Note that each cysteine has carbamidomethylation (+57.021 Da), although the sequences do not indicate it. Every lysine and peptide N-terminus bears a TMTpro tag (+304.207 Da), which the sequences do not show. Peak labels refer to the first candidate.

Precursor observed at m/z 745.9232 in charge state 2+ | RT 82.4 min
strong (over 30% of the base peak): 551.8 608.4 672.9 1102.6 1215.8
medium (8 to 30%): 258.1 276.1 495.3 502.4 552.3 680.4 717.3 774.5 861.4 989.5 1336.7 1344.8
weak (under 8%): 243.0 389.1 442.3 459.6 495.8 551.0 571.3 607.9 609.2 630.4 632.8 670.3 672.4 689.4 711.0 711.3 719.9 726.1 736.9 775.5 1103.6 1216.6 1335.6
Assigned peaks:
- 276.1: y2 +EQ
- 389.1: y3 +L
- 502.4: y4 +L
- 630.4: y6 +GA
- 717.3: y7 +S
- 774.5: b5
- 861.4: b6 +S
- 989.5: b8 +GA
- 1102.6: b9 +L
- 1215.8: b10 +L
- 1344.8: b11 +E
- 258.1: y2-18
- 736.9: precursor-18^2+
- 775.5: b5 M+1
- 1103.6: b9 M+1
- 1216.6: b10 M+1
First choice: AVEAVSGALLEQ
Confidence in the match: 0.99
Other contenders: none close
Formula: C59[13C]7H112N14[15N]2O22
Error: +0.4 ppm
Share of listed intensity explained: 39%
Backbone bonds with an ion: 6 of 11
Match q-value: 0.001
From protein: Chaperonin GroEL (groEL, A0A291QB28)
Protein positions: 122-133
Precursor neutral mass: 1489.832 Da
Stretches of unproven order: A1-V5, G7-A8

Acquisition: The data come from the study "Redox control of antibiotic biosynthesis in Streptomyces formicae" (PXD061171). The sample derives from Streptomyces formicae. Sample conditions: material: whole-cell biomass; medium: SFM agar; time: 5 days growth. The digest was prepared with trypsin. These are CID spectra acquired on Orbitrap Eclipse. Fragment masses are of low resolution, good to about 0.5 m/z.